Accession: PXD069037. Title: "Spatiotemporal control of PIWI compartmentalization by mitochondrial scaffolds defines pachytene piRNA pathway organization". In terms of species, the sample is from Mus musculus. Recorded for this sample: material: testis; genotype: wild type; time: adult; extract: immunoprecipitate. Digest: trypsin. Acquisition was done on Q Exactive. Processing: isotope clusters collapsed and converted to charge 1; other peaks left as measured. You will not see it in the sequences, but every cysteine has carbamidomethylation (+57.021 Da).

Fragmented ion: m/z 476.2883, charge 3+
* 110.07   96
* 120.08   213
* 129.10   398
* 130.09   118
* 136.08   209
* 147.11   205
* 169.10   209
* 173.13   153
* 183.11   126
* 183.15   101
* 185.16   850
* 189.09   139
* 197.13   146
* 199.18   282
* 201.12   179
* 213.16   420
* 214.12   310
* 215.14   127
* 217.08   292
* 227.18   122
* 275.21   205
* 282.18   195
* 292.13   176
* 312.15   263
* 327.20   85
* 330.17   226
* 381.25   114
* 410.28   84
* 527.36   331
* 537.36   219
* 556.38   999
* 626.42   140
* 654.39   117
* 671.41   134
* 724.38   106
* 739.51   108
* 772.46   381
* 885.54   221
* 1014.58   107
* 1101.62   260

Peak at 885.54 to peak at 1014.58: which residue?
Difference 129.04, in line with glutamate (E) (residue mass 129.04).

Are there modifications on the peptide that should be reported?
Nope.

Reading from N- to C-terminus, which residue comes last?
Lysine, written K.

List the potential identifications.
1) VLLSEITDPAIKK (confidence 99%)

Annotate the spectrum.
147.11 y1 +K, 275.21 y2 +K, 556.38 y5 +PAI, 671.41 y6 +D, 772.46 y7 +T, 885.54 y8 +I, 1014.58 y9 +E, 1101.62 y10 +S, 213.16 b2 +VL, 129.10 y1-H2O, 130.09 y1-NH3, 654.39 y6-NH3, 327.20 y6-H2O^2+, 185.16 a2, 169.10 internal PA, 173.13 internal LS-CO, 183.11 internal LS-H2O, 189.09 internal SE-CO, 197.13 internal IT-H2O, 199.18 internal LL-CO, 201.12 internal LS, 215.14 internal IT, 217.08 internal SE, 227.18 internal LL, 282.18 internal PAI, 312.15 internal LSE-H2O, 330.17 internal LSE, 410.28 internal PAIK